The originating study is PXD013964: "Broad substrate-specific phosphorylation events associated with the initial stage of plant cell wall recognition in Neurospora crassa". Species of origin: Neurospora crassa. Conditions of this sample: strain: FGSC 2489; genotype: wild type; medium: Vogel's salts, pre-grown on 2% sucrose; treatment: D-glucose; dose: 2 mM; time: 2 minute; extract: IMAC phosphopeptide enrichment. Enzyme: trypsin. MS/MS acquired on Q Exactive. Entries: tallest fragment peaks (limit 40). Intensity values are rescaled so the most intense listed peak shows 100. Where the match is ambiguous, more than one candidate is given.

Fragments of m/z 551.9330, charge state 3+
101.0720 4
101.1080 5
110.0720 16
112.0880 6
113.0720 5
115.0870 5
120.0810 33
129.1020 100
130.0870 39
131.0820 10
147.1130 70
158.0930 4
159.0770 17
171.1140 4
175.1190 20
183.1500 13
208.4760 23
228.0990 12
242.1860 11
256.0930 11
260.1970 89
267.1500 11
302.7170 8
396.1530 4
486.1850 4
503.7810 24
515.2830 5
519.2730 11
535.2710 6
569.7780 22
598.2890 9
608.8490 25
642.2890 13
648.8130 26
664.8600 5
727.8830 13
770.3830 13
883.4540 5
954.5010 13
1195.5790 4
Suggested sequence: TGS(+79.97)DALKRPDSADLK
Confidence: fair
Competing matches: TGSDALKRPDS(+79.97)ADLK (speculative)
From protein: UPF0183 domain-containing protein (NCU00928, Q7SFB9); Location: 297-311
Interpreted peaks for the leading candidate:
129.10: y1-H2O
260.20: y2
147.11: y1
130.09: y1-NH3
648.81: b13-H3PO4(2+)
159.08: b2
727.88: y14-H3PO4(2+)
228.10: b3-H3PO4
242.19: y2-H2O
267.15: y5(2+)
519.27: prec-H3PO4(3+)
131.08: a2
112.09: imm R-NH3
515.28: y9(2+)
883.45: y8-H2O
101.11: imm K
664.86: y12(2+)
486.19: int(PDSAD)